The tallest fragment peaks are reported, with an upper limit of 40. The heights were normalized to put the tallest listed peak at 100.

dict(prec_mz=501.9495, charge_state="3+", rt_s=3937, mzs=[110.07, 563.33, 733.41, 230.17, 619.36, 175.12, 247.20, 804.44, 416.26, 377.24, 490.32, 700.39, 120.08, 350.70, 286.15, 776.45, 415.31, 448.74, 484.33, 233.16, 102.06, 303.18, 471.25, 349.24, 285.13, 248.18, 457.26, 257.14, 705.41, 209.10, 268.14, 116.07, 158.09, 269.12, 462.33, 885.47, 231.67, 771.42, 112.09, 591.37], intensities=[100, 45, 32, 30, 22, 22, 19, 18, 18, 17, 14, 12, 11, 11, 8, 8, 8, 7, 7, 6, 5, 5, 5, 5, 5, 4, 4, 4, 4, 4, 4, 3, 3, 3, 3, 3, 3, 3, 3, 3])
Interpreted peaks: 175.12 = y1; 303.18 = y2; 416.26 = y3; 563.33 = y4; 700.39 = y5; 350.70 = y5²⁺; 771.42 = y6; 885.47 = y7; 377.24 = b1; 490.32 = b2; 619.36 = b3; 733.41 = b4; 804.44 = b5; 471.25 = b6²⁺; 158.09 = y1-NH3; 286.15 = y2-NH3; 349.24 = a1; 462.33 = a2; 591.37 = a3; 705.41 = a4; 776.45 = a5; 209.10 = internal AH; 257.14 = internal HF-CO; 285.13 = internal HF; 102.06 = immonium E; 110.07 = immonium H; 112.09 = immonium R-NH3; 120.08 = immonium F; 230.17 = cleaved tag
Assignment: [TMT6plex]-FIENAHFIQR
Confidence in the match: 99%
PTMs: a TMT 6/10/11-plex tag on the N-terminus
Elemental formula: C67[13C]4H107N18[15N]O17
Theoretical neutral mass: 1502.8197 Da
Precursor error: +4.6 ppm
Share of listed intensity explained: 86%
Bond coverage: 9 of 9
Source protein: Uncharacterized protein (PF3D7_1105300, Q8IIU9)
Location: 643-652
Neutral mass: 1502.827 Da
Peptide ends: one end was not made by the enzyme

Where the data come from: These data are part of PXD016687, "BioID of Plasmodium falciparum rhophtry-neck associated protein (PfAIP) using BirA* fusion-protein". In terms of species, the sample is from Plasmodium falciparum. The sample: material: schizont-infected erythrocytes; genotype: PfAIP-2xFKBP-GFP with mCherry-FRB-BirA* ligase; extract: streptavidin enrichment of biotinylated proteins; method: TMT labelling, nanoLC-MS/MS Q Exactive Plus, positive DDA; mixed samples: rapalog-treated and untreated. For digestion, trypsin was used.